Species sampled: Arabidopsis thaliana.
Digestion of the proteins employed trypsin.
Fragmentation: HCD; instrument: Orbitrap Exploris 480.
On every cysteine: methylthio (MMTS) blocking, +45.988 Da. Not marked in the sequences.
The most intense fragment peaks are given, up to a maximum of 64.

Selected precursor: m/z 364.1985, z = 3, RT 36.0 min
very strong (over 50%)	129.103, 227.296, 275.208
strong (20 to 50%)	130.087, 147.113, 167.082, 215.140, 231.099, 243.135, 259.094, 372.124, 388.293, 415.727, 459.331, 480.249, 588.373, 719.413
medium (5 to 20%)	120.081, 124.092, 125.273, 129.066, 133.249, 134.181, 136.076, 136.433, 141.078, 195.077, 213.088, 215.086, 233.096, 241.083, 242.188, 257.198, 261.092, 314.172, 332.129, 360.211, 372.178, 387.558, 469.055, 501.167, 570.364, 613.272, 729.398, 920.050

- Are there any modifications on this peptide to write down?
  No.

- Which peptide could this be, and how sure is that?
  IEEMEAIKK - 0.99

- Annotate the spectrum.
  147.113 = y1, 275.208 = y2, 388.293 = y3, 459.331 = y4, 588.373 = y5, 719.413 = y6, 360.211 = y6++, 243.135 = b2, 372.178 = b3, 129.103 = y1-H2O, 130.087 = y1-NH3, 257.198 = y2-H2O, 570.364 = y5-H2O, 415.727 = y7-H2O++, 480.249 = y8-H2O++, 215.140 = a2, 231.099 = int. EE-CO, 233.096 = int. EM-CO, 241.083 = int. EE-H2O, 242.188 = int. IK, 259.094 = int. EE, 261.092 = int. EM, 314.172 = int. EAI, 332.129 = int. MEA

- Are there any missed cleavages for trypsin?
  1, located after K8.